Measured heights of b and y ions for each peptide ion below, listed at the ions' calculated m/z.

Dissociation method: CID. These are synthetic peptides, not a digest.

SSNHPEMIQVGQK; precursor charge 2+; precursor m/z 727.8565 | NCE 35
1) 1029.540   100 y9
2) 426.173   19 b4
3) 583.803   14 y10(2+)
4) 1024.452   13 b9
5) 1123.520   13 b10
6) 896.393   10 b8
7) 640.824   9 y11(2+)
8) 332.193   7 y3
9) 431.261   7 y4
10) 803.444   7 y7
11) 1308.600   6 b12
12) 932.487   6 y8
13) 559.320   5 y5
14) 672.404   5 y6
15) 783.309   5 b7
16) 1180.542   5 b11
17) 652.269   3 b6
18) 515.273   3 y9(2+)
19) 1166.599   2 y10
20) 684.340   2 y12(2+)
21) 512.729   2 b9(2+)
22) 562.264   1 b10(2+)
23) 523.226   1 b5
24) 654.804   1 b12(2+)
25) 590.774   1 b11(2+)
26) 275.171   1 y2
27) 448.700   1 b8(2+)
28) 1280.642   1 y11
29) 392.158   1 b7(2+)
30) 289.114   1 b3
31) 326.638   1 b6(2+)
32) 402.226   1 y7(2+)
33) 336.706   1 y6(2+)

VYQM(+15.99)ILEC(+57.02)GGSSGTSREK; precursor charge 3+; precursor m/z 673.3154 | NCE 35
1) 878.404   100 y16(2+)
2) 814.374   52 y15(2+)
3) 684.315   32 y13(2+)
4) 627.773   29 y12(2+)
5) 740.857   20 y14(2+)
6) 563.251   20 y11(2+)
7) 651.317   17 b5
8) 263.139   9 b2
9) 959.935   8 y17(2+)
10) 908.443   8 y9
11) 538.233   7 b4
12) 764.390   5 y7
13) 764.401   5 b6
14) 391.198   5 b3
15) 620.336   4 y5
16) 483.236   3 y10(2+)
17) 893.444   3 b7
18) 276.155   2 y2
19) 519.289   2 y4
20) 1053.474   2 b8
21) 871.895   2 b16(2+)
22) 339.182   1 y6(2+)
23) 454.725   1 y9(2+)
24) 1125.495   1 y11
25) 426.215   1 y8(2+)
26) 432.257   1 y3
27) 260.148   1 y4(2+)
28) 965.465   1 y10
29) 1167.517   1 b10
30) 1254.538   1 y12
31) 1254.549   1 b11
32) 677.358   1 y6
33) 1499.651   1 b14
34) 1480.706   1 y14

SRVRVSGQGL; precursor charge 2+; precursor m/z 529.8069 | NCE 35
1) 464.260   100 b9(2+)
2) 815.473   51 y8
3) 435.749   35 b8(2+)
4) 371.720   31 b7(2+)
5) 189.123   24 y2
6) 244.140   16 b2
7) 343.209   15 b3
8) 716.405   14 y7
9) 499.310   13 b4
10) 486.291   12 y9(2+)
11) 560.304   11 y6
12) 461.235   10 y5
13) 685.410   6 b6
14) 742.432   6 b7
15) 374.203   5 y4
16) 598.378   5 b5
17) 408.240   4 y8(2+)
18) 317.182   2 y3
19) 927.512   1 b9

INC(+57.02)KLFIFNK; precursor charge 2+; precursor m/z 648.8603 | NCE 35
1) 592.318   100 y9(2+)
2) 408.224   65 y3
3) 781.461   65 y6
4) 668.377   62 y5
5) 535.297   52 y8(2+)
6) 889.496   52 b7
7) 521.308   44 y4
8) 1069.586   44 y8
9) 909.556   36 y7
10) 776.412   35 b6
11) 629.344   32 b5
12) 388.165   27 b3
13) 1036.565   23 b8
14) 261.156   18 y2
15) 1150.608   13 b9
16) 516.260   12 b4
17) 228.134   9 b2
18) 391.234   7 y6(2+)
19) 575.807   7 b9(2+)
20) 1183.629   4 y9
21) 455.281   3 y7(2+)
22) 445.252   3 b7(2+)
23) 315.176   1 b5(2+)

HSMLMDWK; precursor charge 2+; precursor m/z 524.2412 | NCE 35
1) 715.290   100 b6
2) 333.192   84 y2
3) 910.416   12 y7
4) 823.384   12 y6
5) 225.098   6 b2
6) 901.370   5 b7
7) 692.344   4 y5
8) 600.263   4 b5
9) 469.223   3 b4
10) 448.219   3 y3
11) 356.139   2 b3
12) 412.196   2 y6(2+)
13) 579.260   2 y4
14) 451.188   1 b7(2+)
15) 235.115   1 b4(2+)
16) 346.675   1 y5(2+)
17) 358.149   1 b6(2+)
18) 290.133   1 y4(2+)
19) 147.113   1 y1

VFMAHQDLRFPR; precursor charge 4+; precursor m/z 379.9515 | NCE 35
1) 473.243   100 y11(3+)
2) 344.716   98 y5(2+)
3) 424.221   87 y10(3+)
4) 415.187   15 b7(2+)
5) 247.144   12 b2
6) 570.307   5 y9(2+)
7) 356.861   4 y8(3+)
8) 466.259   4 y7(2+)
9) 534.789   2 y8(2+)
10) 415.878   1 b10(3+)
11) 419.240   1 y3
12) 293.644   1 b5(2+)
13) 357.673   1 b6(2+)
14) 402.230   1 y6(2+)
15) 175.119   1 y1
16) 449.222   1 b4
17) 635.827   1 y10(2+)
18) 311.175   1 y7(3+)
19) 288.174   1 y4(2+)
20) 272.172   1 y2
21) 586.281   1 b5
22) 448.229   1 b11(3+)
23) 549.779   1 b9(2+)
24) 366.855   1 b9(3+)
25) 210.124   1 y3(2+)
26) 688.425   1 y5
27) 575.341   1 y4
28) 714.339   1 b6
29) 268.489   1 y6(3+)
30) 803.452   1 y6

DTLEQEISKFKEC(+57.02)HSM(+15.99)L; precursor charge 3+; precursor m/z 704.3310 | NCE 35
1) 891.413   100 y14(2+)
2) 947.956   80 y15(2+)
3) 660.346   75 b11(2+)
4) 873.412   55 b14(2+)
5) 916.928   40 b15(2+)
6) 826.892   39 y13(2+)
7) 663.259   33 y5
8) 641.800   26 y10(2+)
9) 916.426   20 b8
10) 762.863   18 y12(2+)
11) 598.284   17 y9(2+)
12) 792.302   15 y6
13) 990.445   14 b16(2+)
14) 587.267   12 b5
15) 459.209   11 b4
16) 596.298   10 b10(2+)
17) 503.228   10 y4
18) 829.394   10 b7
19) 920.396   10 y7
20) 534.236   9 y8(2+)
21) 460.702   9 y7(2+)
22) 716.310   9 b6
23) 366.169   8 y3
24) 279.137   8 y2
25) 217.082   8 b2
26) 1191.589   7 b10
27) 724.867   7 b12(2+)
28) 804.882   6 b13(2+)
29) 1067.465   6 y8
30) 330.166   6 b3
31) 332.133   3 y5(2+)
32) 998.479   3 y16(2+)
33) 1044.521   3 b9
34) 1282.592   2 y10
35) 698.342   2 y11(2+)
36) 1195.560   1 y9
37) 252.118   1 y4(2+)
38) 1395.676   1 y11
39) 1832.848   1 b15

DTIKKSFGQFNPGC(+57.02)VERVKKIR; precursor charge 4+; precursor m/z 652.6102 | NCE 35
1) 671.393   100 y11(2+)
2) 728.414   71 y12(2+)
3) 801.948   63 y13(2+)
4) 797.786   35 y20(3+)
5) 447.931   35 y11(3+)
6) 760.092   32 y19(3+)
7) 717.393   28 y18(3+)
8) 865.978   25 y14(2+)
9) 596.661   23 y15(3+)
10) 622.866   22 y10(2+)
11) 633.828   18 b11(2+)
12) 586.356   12 b5
13) 577.654   10 y14(3+)
14) 894.489   10 y15(2+)
15) 594.356   9 y9(2+)
16) 485.945   8 y12(3+)
17) 544.393   6 y4
18) 790.880   6 b14(2+)
19) 603.626   6 b16(3+)
20) 400.285   6 y6(2+)
21) 674.695   5 y17(3+)
22) 688.683   5 b18(3+)
23) 877.478   5 b8
24) 799.562   5 y6
25) 1005.536   4 b9
26) 560.612   4 b15(3+)
27) 731.381   4 b19(3+)
28) 1011.539   4 y17(2+)
29) 820.456   4 b7
30) 474.245   4 b13(3+)
31) 811.774   4 b21(3+)
32) 831.469   4 y21(3+)
33) 527.589   4 b14(3+)
34) 514.340   3 y8(2+)
35) 217.082   3 b2
36) 643.461   3 y5
37) 503.272   3 b9(2+)
38) 682.354   3 b12(2+)
39) 416.298   3 y3
40) 464.806   3 y7(2+)
41) 288.203   3 y2
42) 439.243   3 b8(2+)
43) 458.261   2 b4
44) 330.166   2 b3
45) 1152.605   2 b10
46) 1075.586   2 y18(2+)
47) 415.580   2 y10(3+)
48) 928.605   2 y7
49) 710.865   2 b13(2+)
50) 455.238   2 b12(3+)
51) 1266.648   2 b11
52) 968.023   1 y16(2+)
53) 840.414   1 b15(2+)
54) 322.234   1 y5(2+)
55) 215.159   1 y5(3+)
56) 396.573   1 y9(3+)
57) 310.207   1 y7(3+)
58) 343.229   1 y8(3+)
59) 274.157   1 b7(3+)
60) 1032.520   1 b18(2+)
61) 335.850   1 b9(3+)
62) 337.198   1 b6(2+)
63) 1096.568   1 b19(2+)
64) 1027.673   1 y8
65) 655.660   1 b17(3+)
66) 1139.634   1 y19(2+)
67) 267.192   1 y6(3+)
68) 225.134   1 b6(3+)
69) 293.164   1 b8(3+)
70) 1160.615   1 b20(2+)
71) 1187.704   1 y9
72) 1246.700   1 y21(2+)
73) 1196.176   1 y20(2+)
74) 196.123   1 b5(3+)
75) 1341.778   1 y11

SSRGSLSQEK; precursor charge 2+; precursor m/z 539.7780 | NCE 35
1) 932.443   100 b9
2) 803.401   84 b8
3) 491.246   44 y4
4) 588.310   44 b6
5) 675.342   42 b7
6) 748.384   41 y7
7) 496.262   28 y9(2+)
8) 276.155   24 y2
9) 475.226   22 b5
10) 338.175   20 b7(2+)
11) 904.485   15 y8
12) 175.071   14 b2
13) 404.214   13 y3
14) 331.172   13 b3
15) 466.725   12 b9(2+)
16) 604.330   12 y5
17) 691.362   12 y6
18) 388.194   11 b4
19) 402.204   9 b8(2+)
20) 346.185   6 y6(2+)
21) 302.669   2 y5(2+)
22) 238.117   2 b5(2+)
23) 991.517   2 y9

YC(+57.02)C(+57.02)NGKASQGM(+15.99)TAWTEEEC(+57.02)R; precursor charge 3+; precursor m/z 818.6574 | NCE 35
1) 1009.404   100 y7
2) 723.284   45 b13(2+)
3) 722.277   33 y5
4) 783.291   27 b6
5) 593.235   25 y4
6) 1080.442   23 y8
7) 1181.489   19 y9
8) 800.822   17 y13(2+)
9) 335.150   14 y2
10) 324.101   13 b2
11) 854.328   12 b7
12) 1069.419   12 b9
13) 464.192   10 y3
14) 1060.411   10 b18(2+)
15) 687.765   9 b12(2+)
16) 591.248   9 y9(2+)
17) 505.206   8 y7(2+)
18) 637.242   8 b11(2+)
19) 757.306   8 y12(2+)
20) 1126.440   7 b10
21) 655.196   7 b5
22) 823.325   7 y6
23) 484.132   7 b3
24) 995.890   6 b17(2+)
25) 941.360   6 b8
26) 535.213   5 b9(2+)
27) 664.766   4 y10(2+)
28) 598.175   4 b4
29) 1273.476   4 b11
30) 563.724   4 b10(2+)
31) 866.847   4 b15(2+)
32) 471.184   2 b8(2+)
33) 412.166   2 y6(2+)
34) 1145.951   2 y19(2+)
35) 1385.546   2 y11
36) 836.341   2 y14(2+)
37) 1328.525   2 y10
38) 1445.561   2 b13
39) 297.121   2 y4(2+)
40) 392.149   1 b6(2+)
41) 361.642   1 y5(2+)
42) 1799.769   1 y15
43) 1374.524   1 b12
44) 232.600   1 y3(2+)
45) 1513.605   1 y12
46) 1631.640   1 b14

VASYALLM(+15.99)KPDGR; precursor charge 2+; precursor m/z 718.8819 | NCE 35
1) 1205.623   100 b11
2) 444.220   71 y4
3) 832.435   68 y7
4) 945.519   66 y8
5) 232.140   59 y2
6) 572.315   57 y5
7) 633.829   55 y11(2+)
8) 473.263   38 y8(2+)
9) 590.313   37 y10(2+)
10) 1016.556   27 y9
11) 669.348   24 y12(2+)
12) 605.329   22 b6
13) 993.544   20 b9
14) 865.449   17 b8
15) 508.781   15 y9(2+)
16) 360.179   13 y6(2+)
17) 492.245   11 b5
18) 603.315   10 b11(2+)
19) 1179.619   7 y10
20) 1266.651   7 y11
21) 347.167   7 y3
22) 1262.645   6 b12
23) 497.276   5 b9(2+)
24) 1090.597   4 b10
25) 258.145   3 b3
26) 421.208   1 b4
27) 1337.688   1 y12